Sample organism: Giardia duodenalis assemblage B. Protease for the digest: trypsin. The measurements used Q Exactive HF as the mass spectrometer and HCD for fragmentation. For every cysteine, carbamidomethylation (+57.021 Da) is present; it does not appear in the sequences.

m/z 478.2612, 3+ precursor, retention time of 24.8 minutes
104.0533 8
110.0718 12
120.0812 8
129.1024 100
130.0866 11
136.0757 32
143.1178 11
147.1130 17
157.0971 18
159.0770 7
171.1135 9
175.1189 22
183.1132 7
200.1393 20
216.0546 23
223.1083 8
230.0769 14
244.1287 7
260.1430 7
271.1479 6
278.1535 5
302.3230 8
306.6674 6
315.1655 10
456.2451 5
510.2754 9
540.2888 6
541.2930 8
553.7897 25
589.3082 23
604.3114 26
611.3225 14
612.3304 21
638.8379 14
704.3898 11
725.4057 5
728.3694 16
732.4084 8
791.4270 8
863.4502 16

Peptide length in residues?
Residue count: 15.

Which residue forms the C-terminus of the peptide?
K, lysine.

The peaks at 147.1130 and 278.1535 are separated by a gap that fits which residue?
A residue mass of 131.0405, that of methionine (M), matches the observed gap of 131.0405.

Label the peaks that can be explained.
- 104.05: imm M
- 129.10: a2
- 130.09: y1-NH3
- 143.12: VA-CO internal
- 147.11: y1
- 157.10: b2
- 159.08: AS internal
- 171.11: VA internal
- 244.13: SGV internal
- 260.14: y2-H2O
- 278.15: y2
- 315.17: VASG internal
- 510.28: y10++
- 553.79: y11++
- 589.31: y12++
- 604.31: y6
- 638.84: y13++
- 732.41: y7
- 863.45: y8

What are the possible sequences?
GVVASGVMKPSAAMK [firm, 99%]